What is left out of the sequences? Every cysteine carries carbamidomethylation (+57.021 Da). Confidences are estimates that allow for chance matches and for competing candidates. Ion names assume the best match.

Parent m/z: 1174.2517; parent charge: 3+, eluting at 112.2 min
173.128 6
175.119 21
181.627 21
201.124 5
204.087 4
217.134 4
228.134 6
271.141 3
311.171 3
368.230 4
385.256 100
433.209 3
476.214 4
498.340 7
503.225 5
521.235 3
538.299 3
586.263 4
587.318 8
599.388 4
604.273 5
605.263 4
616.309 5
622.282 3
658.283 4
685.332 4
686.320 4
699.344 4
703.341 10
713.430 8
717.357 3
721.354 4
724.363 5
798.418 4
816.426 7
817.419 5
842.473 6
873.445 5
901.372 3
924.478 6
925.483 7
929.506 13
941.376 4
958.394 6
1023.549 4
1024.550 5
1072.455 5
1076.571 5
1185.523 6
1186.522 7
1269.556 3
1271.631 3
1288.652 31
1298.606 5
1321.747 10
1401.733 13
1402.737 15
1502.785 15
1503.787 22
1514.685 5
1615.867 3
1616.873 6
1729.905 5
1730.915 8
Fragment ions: y1 +R at 175.119, y3 +PL at 385.256, y4 +I at 498.340, y5 +T at 599.388, y6 +N at 713.430, y7 +E at 842.473, y8 +S at 929.506, y9 +F at 1076.571, y10²⁺ +P at 587.318, y11 +D at 1288.652, y12 +L at 1401.733, y13 +T at 1502.785, y14 +L at 1615.867, y15 +N at 1729.905, b2 +TV at 201.124, b6 at 622.282, b7 +V at 721.354, y3-NH3 at 368.230, y11-NH3 at 1271.631, b4-H2O at 433.209, b6-H2O at 604.273, b7-H2O at 703.341, b8-H2O at 816.426, b9-H2O at 873.445, a2 at 173.128, internal-NL at 228.134, internal-NGV at 271.141, y12 iso1 at 1402.737, y13 iso1 at 1503.787, y14 iso1 at 1616.873, y15 iso1 at 1730.915
Peptide candidates: {"TVSYNGVLGPECGTENLNLTLDPFSENTIPLR": "confident, 99%"}
Formula: C153H242N40O53S
Precursor mass error: +4.0 ppm
Protein match: Protein-glutamine gamma-glutamyltransferase 2 (Tgm2, G3GXZ0)
Residues: 513-544
Protein's organism: Cricetulus griseus
Precursor neutral mass: 3519.733 Da
Order not shown by the fragments: T1-V2, S3-G6, L8-L17, P30-L31
Apparently also in the isolation window: TDEDAVLMDGMTESDTASVNENGLVTVADYISR/3 at m/z 1173.54, with y4 at 538.299, y6 at 724.363, y8 at 924.478, y9 at 1023.549

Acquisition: In terms of species, the sample is from Cricetulus griseus. Experimental condition: strain: CHO-K1GS (non-antibody producing); material: cell pellet; medium: CD FortiCHO with 4 mM L-glutamine; treatment: cycloheximide before harvest; dose: 100 µg/ml for 5 min; time: 96 h (exponential phase). The proteins were cleaved with trypsin. For these measurements the instrument was Orbitrap Eclipse and fragmentation was done by HCD.